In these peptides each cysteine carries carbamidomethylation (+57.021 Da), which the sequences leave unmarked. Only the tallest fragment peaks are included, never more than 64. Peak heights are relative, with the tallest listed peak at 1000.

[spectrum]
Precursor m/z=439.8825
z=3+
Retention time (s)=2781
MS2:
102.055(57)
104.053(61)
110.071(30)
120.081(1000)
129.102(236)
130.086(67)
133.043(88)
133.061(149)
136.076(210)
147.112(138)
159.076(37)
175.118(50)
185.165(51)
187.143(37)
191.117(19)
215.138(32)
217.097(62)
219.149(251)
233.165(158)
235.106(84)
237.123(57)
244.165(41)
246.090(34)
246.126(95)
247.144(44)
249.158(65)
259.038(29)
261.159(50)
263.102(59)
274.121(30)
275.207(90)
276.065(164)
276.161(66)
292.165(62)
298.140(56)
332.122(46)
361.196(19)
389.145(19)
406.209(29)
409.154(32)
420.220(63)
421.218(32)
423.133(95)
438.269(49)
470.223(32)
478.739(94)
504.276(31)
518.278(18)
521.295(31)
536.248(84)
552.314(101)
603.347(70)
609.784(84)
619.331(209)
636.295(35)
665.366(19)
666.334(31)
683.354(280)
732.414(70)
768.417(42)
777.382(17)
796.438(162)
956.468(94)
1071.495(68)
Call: VFDCIMNYKK
Probability correct: 99%
Modifications: only the fixed ones; Calculated mass: 1316.6257 Da; Mass error: -0.0 ppm; Intensity explained: 69%; Cleavages seen: 9 of 9; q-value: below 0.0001; From protein: Tr-type G domain-containing protein (A0A7M7G7I0); Location: 286-295; Species: Nasonia vitripennis
Labelled peaks: 147.11 is y1; 275.21 is y2; 438.27 is y3; 552.31 is y4; 683.35 is y5; 796.44 is y6; 956.47 is y7; 478.74 is y7²⁺; 1071.50 is y8; 536.25 is y8²⁺; 609.78 is y9²⁺; 247.14 is b2; 129.10 is y1-H2O; 130.09 is y1-NH3; 666.33 is y5-NH3; 470.22 is y7-NH3²⁺; 219.15 is a2; 235.11 is int(FD-CO); 246.09 is int(MN); 246.13 is int(CI-CO); 263.10 is int(FD); 274.12 is int(CI); 276.07 is int(DC); 292.17 is int(YK); 406.21 is int(NYK); 409.15 is int(MNY); 423.13 is int(FDC); 104.05 is immonium M; 120.08 is immonium F; 133.04 is immonium C(cam); 136.08 is immonium Y

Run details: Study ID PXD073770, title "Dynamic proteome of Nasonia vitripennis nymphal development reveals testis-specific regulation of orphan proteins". The sample originates from Nasonia vitripennis. The proteins were cleaved with trypsin. Tandem mass spectra were obtained on Q Exactive HF.